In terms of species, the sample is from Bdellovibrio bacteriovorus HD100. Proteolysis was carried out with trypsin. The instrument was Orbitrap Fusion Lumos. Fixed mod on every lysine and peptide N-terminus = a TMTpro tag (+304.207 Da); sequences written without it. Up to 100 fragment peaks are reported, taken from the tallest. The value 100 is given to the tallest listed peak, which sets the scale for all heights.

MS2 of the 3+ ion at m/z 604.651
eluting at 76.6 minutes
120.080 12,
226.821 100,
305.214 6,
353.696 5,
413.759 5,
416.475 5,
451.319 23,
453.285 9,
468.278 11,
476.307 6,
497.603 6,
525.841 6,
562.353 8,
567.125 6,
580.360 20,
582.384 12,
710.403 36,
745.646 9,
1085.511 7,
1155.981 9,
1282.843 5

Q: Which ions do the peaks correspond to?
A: {"y1 +K": 451.319, "y2 +E": 580.360, "b1 +Y": 468.278, "b3 +LE": 710.403, "b6 +MED": 1085.511, "y2-H2O": 562.353, "immonium F": 120.080, "cleaved tag": 305.214}

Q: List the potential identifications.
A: YLEMEDFEK (near certain, 99%)

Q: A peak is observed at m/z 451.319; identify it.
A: m/z 451.319 is labelled y1, which refers to the last residue (K), charge 1+.

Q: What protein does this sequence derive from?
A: ATP-dependent zinc metalloprotease FtsH 1 (ftsH1, Q6MLS7), residues 390 to 398.

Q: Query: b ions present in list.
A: b1, b3 and b6.